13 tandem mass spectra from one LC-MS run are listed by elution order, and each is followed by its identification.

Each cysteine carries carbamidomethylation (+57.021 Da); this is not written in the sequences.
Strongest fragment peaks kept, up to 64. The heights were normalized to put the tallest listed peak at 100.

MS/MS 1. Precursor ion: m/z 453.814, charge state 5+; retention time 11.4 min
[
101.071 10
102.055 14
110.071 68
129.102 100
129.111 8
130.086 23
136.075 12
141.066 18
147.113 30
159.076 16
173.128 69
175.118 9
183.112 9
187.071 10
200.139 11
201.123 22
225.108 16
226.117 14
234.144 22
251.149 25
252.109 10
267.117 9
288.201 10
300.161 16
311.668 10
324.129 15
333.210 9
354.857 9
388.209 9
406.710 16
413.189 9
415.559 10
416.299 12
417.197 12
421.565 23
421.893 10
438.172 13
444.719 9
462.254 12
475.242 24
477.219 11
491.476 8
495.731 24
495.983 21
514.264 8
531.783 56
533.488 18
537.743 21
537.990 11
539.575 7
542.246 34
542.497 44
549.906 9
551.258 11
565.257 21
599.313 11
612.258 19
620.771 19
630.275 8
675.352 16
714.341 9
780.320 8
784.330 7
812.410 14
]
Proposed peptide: VGEHNINDKEGTEQDHEVSK
Match confidence: probable
Calculated mass: 2264.0305 Da
Protein: Coagulation factor IX (f9a, A0A1S3STQ4)
Residues: 303-322
Species: Salmo salar
Measured neutral mass: 2264.034 Da
Explained peaks:
ion	m/z
a2	129.102
immonium H	110.071
y1	147.113
b9-NH3++	495.731
y1-NH3	130.086
y2	234.144
y10++	565.257
y11-H2O++	620.771
y5++	300.161
int. GEH	324.129
immonium E	102.055
int. GEHN	438.172
y4	462.254
y5	599.313
y8-H2O++	477.219
immonium Q	101.071
y3	333.210
y7-NH3++	413.189
y6	714.341

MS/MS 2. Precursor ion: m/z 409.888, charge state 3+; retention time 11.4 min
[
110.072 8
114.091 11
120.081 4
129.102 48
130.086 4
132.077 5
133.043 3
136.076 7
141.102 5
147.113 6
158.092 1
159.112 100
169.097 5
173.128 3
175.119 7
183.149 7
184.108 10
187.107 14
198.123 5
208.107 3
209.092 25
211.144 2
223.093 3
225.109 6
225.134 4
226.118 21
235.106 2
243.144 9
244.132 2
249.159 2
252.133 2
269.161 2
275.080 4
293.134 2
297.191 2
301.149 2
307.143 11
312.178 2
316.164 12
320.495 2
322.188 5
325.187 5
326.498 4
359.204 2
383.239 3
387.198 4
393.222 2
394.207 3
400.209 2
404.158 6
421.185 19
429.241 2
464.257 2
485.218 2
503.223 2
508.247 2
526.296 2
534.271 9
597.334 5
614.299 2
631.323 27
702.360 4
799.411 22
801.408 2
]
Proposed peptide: SVNKPAPINCK
Match confidence: confident
Calculated mass: 1226.6441 Da
Protein: Complement component C8 alpha chain (c8a, A0A1S3LZ65)
Residues: 61-71
Species: Salmo salar
Measured neutral mass: 1226.642 Da
Explained peaks:
ion	m/z
a2	159.112
y1-H2O	129.102
y5	631.323
y7	799.411
y3	421.185
b2	187.107
y5++	316.164
y2	307.143
int. NK	243.144
y4	534.271
int. PI-CO	183.149
y1	147.113
y3-NH3	404.158
int. PIN	325.187
b2-H2O	169.097
b6	597.334
int. NC	275.080
y1-NH3	130.086
y6	702.360
immonium C(cam)	133.043
int. PI	211.144
y8++	464.257
y7++	400.209
b3	301.149
int. KPA	297.191
int. PINC	485.218
b5	526.296
y5-NH3	614.299
b4	429.241

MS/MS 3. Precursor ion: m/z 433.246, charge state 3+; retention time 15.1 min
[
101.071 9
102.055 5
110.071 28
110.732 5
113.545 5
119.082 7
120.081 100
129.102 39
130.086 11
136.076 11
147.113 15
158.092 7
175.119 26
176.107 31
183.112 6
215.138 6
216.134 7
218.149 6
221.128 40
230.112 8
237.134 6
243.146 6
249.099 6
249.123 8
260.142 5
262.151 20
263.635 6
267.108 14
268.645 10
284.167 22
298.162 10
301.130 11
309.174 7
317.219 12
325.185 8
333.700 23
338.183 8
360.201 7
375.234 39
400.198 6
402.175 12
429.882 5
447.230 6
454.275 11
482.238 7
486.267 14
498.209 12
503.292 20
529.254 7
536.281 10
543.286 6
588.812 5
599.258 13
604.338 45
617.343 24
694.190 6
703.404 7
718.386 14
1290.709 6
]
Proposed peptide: SKHELVTQLSR
Match confidence: probable
Calculated mass: 1296.7150 Da
Measured neutral mass: 1296.716 Da
Explained peaks:
ion	m/z
y5	604.338
y3	375.234
immonium H	110.071
y1	175.119
y4	503.292
y2	262.151
y4-NH3	486.267
b5++	298.162
immonium Q	101.071
b4	482.238
y1-NH3	158.092
b2	216.134
y6	703.404
y4-H2O++	243.146
immonium E	102.055

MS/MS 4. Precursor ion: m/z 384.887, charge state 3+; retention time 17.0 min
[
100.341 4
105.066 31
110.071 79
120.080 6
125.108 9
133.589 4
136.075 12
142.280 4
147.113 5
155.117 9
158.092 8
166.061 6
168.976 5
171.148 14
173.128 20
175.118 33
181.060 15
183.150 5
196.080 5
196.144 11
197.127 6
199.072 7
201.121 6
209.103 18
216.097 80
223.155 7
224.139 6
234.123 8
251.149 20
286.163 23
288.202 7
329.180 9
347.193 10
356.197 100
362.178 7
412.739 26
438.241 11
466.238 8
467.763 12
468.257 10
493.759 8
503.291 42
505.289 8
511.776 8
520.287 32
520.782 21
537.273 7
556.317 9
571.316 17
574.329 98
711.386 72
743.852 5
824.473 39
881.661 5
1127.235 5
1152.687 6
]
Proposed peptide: LSQLHASQLR
Match confidence: confident
Calculated mass: 1151.6411 Da
Protein: Hemoglobin subunit alpha-4 (HBA4, B5XD73)
Residues: 85-94
Species: Salmo salar
Measured neutral mass: 1151.639 Da
Explained peaks:
ion	m/z
y6++	356.197
y5	574.329
int. SQ	216.097
immonium H	110.071
y6	711.386
y4	503.291
y7	824.473
y1	175.118
y9++	520.287
y7++	412.739
a2	173.128
int. LH	251.149
int. HA	209.103
y8-H2O++	467.763
y8-NH3++	468.257
y6-H2O++	347.193
b3	329.180
y5-H2O	556.317
int. SQLH	466.238
y1-NH3	158.092
y9-NH3++	511.776
int. LH-CO	223.155
y2	288.202
b2	201.121

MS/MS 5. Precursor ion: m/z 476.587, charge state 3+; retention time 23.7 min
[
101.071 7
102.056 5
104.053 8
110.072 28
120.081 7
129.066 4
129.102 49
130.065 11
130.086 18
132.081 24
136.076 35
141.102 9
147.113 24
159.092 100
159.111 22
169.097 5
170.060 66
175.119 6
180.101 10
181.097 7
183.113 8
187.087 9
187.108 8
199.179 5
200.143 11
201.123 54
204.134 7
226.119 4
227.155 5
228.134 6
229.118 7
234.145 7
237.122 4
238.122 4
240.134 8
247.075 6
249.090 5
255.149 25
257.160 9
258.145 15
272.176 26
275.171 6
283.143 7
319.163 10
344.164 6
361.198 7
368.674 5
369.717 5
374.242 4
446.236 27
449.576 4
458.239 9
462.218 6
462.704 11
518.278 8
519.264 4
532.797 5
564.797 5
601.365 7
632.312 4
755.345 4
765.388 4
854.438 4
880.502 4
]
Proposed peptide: WIM[+15.9949]TAAHNLVQK
Match confidence: confident
Calculated mass: 1426.7391 Da
Protein: complement subcomponent C1r (c1r, A0ABM3DC40)
Residues: 490-501
Species: Salmo salar
Measured neutral mass: 1426.739 Da
Explained peaks:
ion	m/z
immonium W	159.092
y1-H2O	129.102
immonium H	110.072
a2	272.176
y1	147.113
y1-NH3	130.086
y2-NH3	258.145
b8-NH3++	462.704
y2-H2O	257.160
immonium M	104.053
y5	601.365
y6-NH3++	361.198
immonium Q	101.071
y2	275.171
b8-H2O++	462.218
y10++	564.797
y10-CH4SO++	532.797
y6++	369.717
b11-H2O++	632.312
y8	880.502
y3	374.242

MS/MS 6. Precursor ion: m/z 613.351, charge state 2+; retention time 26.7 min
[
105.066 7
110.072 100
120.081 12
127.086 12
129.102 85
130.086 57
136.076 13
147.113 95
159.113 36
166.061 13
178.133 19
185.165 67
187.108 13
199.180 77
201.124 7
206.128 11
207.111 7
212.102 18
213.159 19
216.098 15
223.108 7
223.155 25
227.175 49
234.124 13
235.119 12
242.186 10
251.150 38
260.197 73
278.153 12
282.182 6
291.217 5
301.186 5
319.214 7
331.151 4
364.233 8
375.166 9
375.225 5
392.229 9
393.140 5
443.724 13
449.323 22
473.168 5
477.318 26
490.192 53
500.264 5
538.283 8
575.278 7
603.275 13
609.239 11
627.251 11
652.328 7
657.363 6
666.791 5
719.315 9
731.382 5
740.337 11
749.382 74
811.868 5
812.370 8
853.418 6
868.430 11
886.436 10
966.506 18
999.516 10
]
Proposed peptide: LILHPNYDIK
Match confidence: confident
Calculated mass: 1224.6867 Da
Protein: C3/C5 convertase (LOC106602980, A0A1S3RH23)
Residues: 547-556
Species: Salmo salar
Measured neutral mass: 1224.687 Da
Explained peaks:
ion	m/z
immonium H	110.072
y1	147.113
y1-H2O	129.102
a2	199.180
y6	749.382
y2	260.197
y1-NH3	130.086
int. PNYD	490.192
b2	227.175
int. LH	251.150
b4	477.318
int. LH-CO	223.155
a4	449.323
int. PN	212.102
b8	966.506
y7++	443.724
immonium Y	136.076
int. PNYDI	603.275
int. HP	235.119
y7-H2O	868.430
y7	886.436
y2-H2O	242.186
y8	999.516
int. PNY	375.166
int. ILH	364.233
y4	538.283
y5	652.328
y8++	500.264
y6-H2O	731.382
int. NYD	393.140
y3	375.225

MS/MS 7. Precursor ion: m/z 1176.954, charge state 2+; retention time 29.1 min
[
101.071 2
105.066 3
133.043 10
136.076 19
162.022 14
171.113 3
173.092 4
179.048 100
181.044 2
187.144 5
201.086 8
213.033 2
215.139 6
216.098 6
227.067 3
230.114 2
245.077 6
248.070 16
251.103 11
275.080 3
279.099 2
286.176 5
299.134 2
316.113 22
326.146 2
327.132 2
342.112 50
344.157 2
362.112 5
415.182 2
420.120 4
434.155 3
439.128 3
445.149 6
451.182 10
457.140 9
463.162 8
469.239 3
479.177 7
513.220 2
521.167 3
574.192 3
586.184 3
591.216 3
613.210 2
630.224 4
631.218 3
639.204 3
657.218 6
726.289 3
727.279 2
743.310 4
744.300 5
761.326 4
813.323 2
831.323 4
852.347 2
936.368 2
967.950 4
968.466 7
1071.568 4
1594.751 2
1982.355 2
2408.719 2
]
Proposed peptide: SCNTQGLSGATCSGDTVAEDYC
Match confidence: probable
Calculated mass: 2351.8940 Da
Protein: Complement component C9 (c9, A0A1S3LT49)
Residues: 581-602
Species: Salmo salar
Measured neutral mass: 2351.893 Da
Explained peaks:
ion	m/z
y1	179.048
y2	342.112
int. AED	316.113
immonium Y	136.076
b2	248.070
int. DY-CO	251.103
immonium C(cam)	133.043
y3	457.140
b4	463.162
int. AE	201.086
int. AEDY	479.177
y5	657.218
int. ED	245.077
int. NT	216.098
b4-H2O	445.149
b3	362.112
b7-NH3	744.300
b6-H2O	630.224
b7	761.326
int. AT	173.092
b7-H2O	743.310
b8-NH3	831.323
int. CSGD	420.120
y4	586.184
y5-H2O	639.204
b5-NH3	574.192
int. CN	275.080
int. GL	171.113
int. ED-H2O	227.067
b5	591.216
b6-NH3	631.218
y3-H2O	439.128
int. NTQ	344.157
int. VAED	415.182
int. DY	279.099
immonium Q	101.071
int. TQ	230.114
int. NTQ-H2O	326.146

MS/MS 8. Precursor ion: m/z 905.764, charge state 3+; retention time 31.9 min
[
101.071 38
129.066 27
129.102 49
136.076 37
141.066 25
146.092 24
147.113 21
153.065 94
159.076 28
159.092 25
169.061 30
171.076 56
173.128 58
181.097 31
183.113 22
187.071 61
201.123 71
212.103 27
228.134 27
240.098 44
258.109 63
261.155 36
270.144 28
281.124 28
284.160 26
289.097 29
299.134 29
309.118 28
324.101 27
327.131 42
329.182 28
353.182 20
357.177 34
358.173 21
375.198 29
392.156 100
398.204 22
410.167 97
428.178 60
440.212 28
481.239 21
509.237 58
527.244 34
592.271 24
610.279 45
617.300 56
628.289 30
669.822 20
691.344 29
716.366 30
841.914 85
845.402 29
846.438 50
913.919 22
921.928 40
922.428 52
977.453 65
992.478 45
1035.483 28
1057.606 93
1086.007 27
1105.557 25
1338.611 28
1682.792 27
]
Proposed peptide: EGASTVTVQCPSGAQHLFEVNQNNK
Match confidence: confident
Calculated mass: 2714.2718 Da
Protein: Alpha-2-macroglobulin (LOC106580921, A0A1S3NRT6)
Residues: 1266-1290
Species: Salmo salar
Measured neutral mass: 2714.270 Da
Explained peaks:
ion	m/z
y15++	841.914
y17-NH3++	977.453
b3	258.109
b2	187.071
b5-H2O	428.178
y5	617.300
y16++ 13C	922.428
y1-H2O	129.102
y8	992.478
b3-H2O	240.098
b4-H2O	327.131
y16++	921.928
immonium Q	101.071
y2	261.155
b6-H2O	527.244
y6	716.366
b7-H2O	628.289
b2-H2O	169.061
y7	845.402
y3	375.198
int. TVQ	329.182
y18++	1035.483
a2	159.076
y19++	1086.007
y15	1682.792
y9	1105.557
y1	147.113
y3-NH3	358.173

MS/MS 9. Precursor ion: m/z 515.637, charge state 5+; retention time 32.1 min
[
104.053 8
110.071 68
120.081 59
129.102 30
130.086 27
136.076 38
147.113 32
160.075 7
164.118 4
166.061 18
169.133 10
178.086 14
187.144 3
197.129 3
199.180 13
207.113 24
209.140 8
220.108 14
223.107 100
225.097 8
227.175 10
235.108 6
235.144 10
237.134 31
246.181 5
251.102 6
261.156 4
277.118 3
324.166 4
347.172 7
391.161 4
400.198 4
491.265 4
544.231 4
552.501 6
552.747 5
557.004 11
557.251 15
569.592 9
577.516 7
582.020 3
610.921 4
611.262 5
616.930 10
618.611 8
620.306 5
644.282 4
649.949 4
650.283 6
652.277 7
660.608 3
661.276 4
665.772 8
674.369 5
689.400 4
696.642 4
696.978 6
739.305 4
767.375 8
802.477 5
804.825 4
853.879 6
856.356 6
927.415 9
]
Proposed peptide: SYVHSFFGCRPCATHFENMVK
Match confidence: probable
Calculated mass: 2573.1402 Da
Protein: Sulfhydryl oxidase (LOC106584316, A0A1S3PBL0)
Residues: 447-467
Species: Salmo salar
Measured neutral mass: 2573.149 Da
Explained peaks:
ion	m/z
a2	223.107
immonium H	110.071
immonium F	120.081
immonium Y	136.076
y1	147.113
int. VH	237.134
y1-H2O	129.102
y1-NH3	130.086
int. SF-CO	207.113
y14+++	569.592
y15++	927.415
int. VH-CO	209.140
int. HS	225.097
y6	767.375
y15+++	618.611
immonium M	104.053
b2	251.102
y17+++ 13C	696.978
int. SF	235.108
y14++	853.879
y5	620.306
y2	246.181
y4	491.265
int. YVH	400.198
y17+++	696.642
int. FEN	391.161
int. VHS	324.166
int. FE	277.118

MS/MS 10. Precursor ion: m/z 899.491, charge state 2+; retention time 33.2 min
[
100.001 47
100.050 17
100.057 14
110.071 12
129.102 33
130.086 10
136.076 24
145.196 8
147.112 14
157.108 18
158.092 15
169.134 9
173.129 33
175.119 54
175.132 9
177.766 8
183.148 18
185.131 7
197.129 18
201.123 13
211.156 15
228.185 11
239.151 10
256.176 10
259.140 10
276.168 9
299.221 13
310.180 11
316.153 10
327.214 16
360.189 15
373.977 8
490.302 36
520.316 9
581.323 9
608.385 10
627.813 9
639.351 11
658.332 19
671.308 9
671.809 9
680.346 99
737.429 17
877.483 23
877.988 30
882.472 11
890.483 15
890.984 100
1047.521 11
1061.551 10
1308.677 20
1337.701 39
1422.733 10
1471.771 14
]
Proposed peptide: RVAPLAENLQSELTTR
Match confidence: probable
Calculated mass: 1796.9745 Da
Measured neutral mass: 1796.967 Da
Explained peaks:
ion	m/z
p-NH3++	890.984
y1	175.119
y4	490.302
b12	1308.677
y1-H2O	157.108
b7	737.429
b3	327.214
y3-NH3	360.189
y1-NH3	158.092
p-H2O++	890.483
y13	1471.771
a3	299.221
a2	228.185
b2-NH3	239.151
b2	256.176
b6	608.385
y2-NH3	259.140
y9	1061.551
b11-H2O++	581.323
y2	276.168
b5-NH3	520.316

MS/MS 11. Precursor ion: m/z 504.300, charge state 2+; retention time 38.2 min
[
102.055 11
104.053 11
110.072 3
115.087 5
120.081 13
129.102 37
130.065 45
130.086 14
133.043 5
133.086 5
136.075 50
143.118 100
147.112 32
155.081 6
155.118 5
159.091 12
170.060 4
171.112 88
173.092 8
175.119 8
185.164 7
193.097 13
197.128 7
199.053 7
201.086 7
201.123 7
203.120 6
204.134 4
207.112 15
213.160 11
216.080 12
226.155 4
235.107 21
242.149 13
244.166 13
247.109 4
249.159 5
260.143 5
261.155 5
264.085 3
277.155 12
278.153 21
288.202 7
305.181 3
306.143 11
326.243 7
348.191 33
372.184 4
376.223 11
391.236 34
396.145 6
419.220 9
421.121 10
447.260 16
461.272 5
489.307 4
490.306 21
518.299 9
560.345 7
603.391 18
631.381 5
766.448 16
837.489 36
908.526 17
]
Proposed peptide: VAAYLVLMK
Match confidence: confident
Calculated mass: 1006.5885 Da
Measured neutral mass: 1006.585 Da
Explained peaks:
ion	m/z
a2	143.118
b2	171.112
immonium Y	136.075
y1-H2O	129.102
y7	837.489
y3	391.236
int. AYL	348.191
y1	147.112
y4	490.306
y2	278.153
int. AY	235.107
y5	603.391
y8	908.526
int. AYLV	447.260
y6	766.448
int. AY-CO	207.112
y1-NH3	130.086
b3	242.149
int. YL	277.155
immonium M	104.053
int. AAY	306.143
int. LV	213.160
int. YLV	376.223
b5	518.299
int. LVL	326.243
int. LV-CO	185.164
int. YL-CO	249.159
y2-H2O	260.143
int. YLVL	489.307

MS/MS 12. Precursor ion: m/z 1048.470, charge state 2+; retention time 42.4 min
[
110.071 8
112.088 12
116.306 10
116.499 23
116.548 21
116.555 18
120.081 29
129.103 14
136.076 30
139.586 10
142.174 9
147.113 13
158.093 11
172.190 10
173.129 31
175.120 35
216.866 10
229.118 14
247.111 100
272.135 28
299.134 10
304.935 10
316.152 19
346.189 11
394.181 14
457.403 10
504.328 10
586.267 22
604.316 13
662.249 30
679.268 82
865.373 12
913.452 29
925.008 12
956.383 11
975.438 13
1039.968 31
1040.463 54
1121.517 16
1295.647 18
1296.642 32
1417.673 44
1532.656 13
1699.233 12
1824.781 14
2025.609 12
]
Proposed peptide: RDYEDVITEVYYQCSR
Match confidence: probable
Calculated mass: 2094.9317 Da
Protein: Complement factor H (LOC106595673, A0ABM3CBC1)
Residues: 713-728
Species: Salmo salar
Measured neutral mass: 2094.925 Da
Explained peaks:
ion	m/z
b5	679.268
p-NH3++ 13C	1040.463
y11	1417.673
y1	175.120
p-NH3++	1039.968
b5-NH3	662.249
immonium Y	136.076
b2	272.135
b9	1121.517
y14	1824.781
y7	975.438
immonium R-NH3	112.088
y1-NH3	158.093

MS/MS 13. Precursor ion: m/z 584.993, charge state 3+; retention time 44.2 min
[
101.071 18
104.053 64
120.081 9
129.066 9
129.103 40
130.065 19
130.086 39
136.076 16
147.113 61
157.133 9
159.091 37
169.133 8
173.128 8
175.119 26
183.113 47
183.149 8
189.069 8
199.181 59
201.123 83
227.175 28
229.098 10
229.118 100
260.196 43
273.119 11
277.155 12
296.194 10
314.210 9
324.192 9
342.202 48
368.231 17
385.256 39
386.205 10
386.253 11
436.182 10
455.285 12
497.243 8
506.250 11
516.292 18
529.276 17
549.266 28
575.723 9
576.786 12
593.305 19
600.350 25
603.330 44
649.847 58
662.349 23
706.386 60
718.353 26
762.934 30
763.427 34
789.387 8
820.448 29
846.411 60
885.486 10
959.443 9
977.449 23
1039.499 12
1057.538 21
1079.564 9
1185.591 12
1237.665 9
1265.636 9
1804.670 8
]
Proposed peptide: LDLLLQGDREPGWLK
Match confidence: confident
Calculated mass: 1751.9570 Da
Protein: Cholesteryl ester transfer protein (LOC106560849, A0A1S3KM58)
Residues: 174-188
Species: Salmo salar
Measured neutral mass: 1751.957 Da
Explained peaks:
ion	m/z
b2	229.118
a2	201.123
y1	147.113
y12++	706.386
int. LL-CO	199.181
y11++	649.847
b3	342.202
y2	260.196
y1-H2O	129.103
y1-NH3	130.086
immonium W	159.091
y13++	762.934
y14++	820.448
int. LL	227.175
y5	600.350
y9	1057.538
y10++	593.305
immonium Q	101.071
y9++	529.276
b4	455.285
y10	1185.591
y7	885.486
a3	314.210
b3-H2O	324.192
Likely co-fragmented peptide: ISGQYLIMGADSMPIR/3 at m/z 584.63, with y1 175.119, y3 385.256, b4 386.205, y4 516.292, b5 549.266, y5 603.330, b6 662.349, y6 718.353, y7 789.387, y8 846.411, y9 977.449

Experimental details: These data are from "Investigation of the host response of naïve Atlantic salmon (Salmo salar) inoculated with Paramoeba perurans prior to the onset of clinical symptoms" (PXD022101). The sample under study is from Salmo salar. Recorded for this sample: material: blood serum. Digested with trypsin. Fragment spectra were generated by HCD and measured on Q Exactive.